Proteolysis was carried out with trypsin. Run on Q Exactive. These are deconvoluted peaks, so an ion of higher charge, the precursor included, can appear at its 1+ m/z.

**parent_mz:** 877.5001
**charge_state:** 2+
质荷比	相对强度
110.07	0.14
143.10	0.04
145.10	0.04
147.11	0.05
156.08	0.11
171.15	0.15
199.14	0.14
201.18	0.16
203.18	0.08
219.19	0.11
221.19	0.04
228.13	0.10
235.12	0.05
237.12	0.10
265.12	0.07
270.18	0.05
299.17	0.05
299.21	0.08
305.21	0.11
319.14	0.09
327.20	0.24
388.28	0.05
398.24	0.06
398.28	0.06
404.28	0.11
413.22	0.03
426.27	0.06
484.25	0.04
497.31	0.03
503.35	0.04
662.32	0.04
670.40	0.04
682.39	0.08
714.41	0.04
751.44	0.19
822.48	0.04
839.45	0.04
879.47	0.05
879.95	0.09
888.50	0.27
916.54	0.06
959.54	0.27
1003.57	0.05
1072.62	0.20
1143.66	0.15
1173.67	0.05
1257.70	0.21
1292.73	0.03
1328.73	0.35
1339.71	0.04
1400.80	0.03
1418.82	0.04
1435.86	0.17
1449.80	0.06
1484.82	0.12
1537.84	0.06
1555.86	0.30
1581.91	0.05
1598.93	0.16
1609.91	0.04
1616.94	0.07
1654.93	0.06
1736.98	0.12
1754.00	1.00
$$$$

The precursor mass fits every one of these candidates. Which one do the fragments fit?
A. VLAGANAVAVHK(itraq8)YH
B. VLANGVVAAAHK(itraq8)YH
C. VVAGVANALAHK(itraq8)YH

C (VVAGVANALAHK(itraq8)YH). Count of matched b and y ions: 8 for A, 10 for B and 22 for C.

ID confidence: 0.99
Fragment ions:
imm. H: 110.07
y1: 156.08
a2: 171.15
b2: 199.14
internal VAG: 228.13
b3: 270.18
internal NAL: 299.17
a4: 299.21
tag ion: 305.21
y2: 319.14
b4: 327.20
b5: 426.27
b6: 497.31
b8: 682.39
y10^2: 714.41
y3: 751.44
y4: 888.50
y5: 959.54
b11: 1003.57
y6: 1072.62
y7: 1143.66
y8: 1257.70
y9: 1328.73
b12: 1435.86
y11: 1484.82
y12: 1555.86
b13-NH3: 1581.91
b13: 1598.93
y13: 1654.93
prec: 1754.00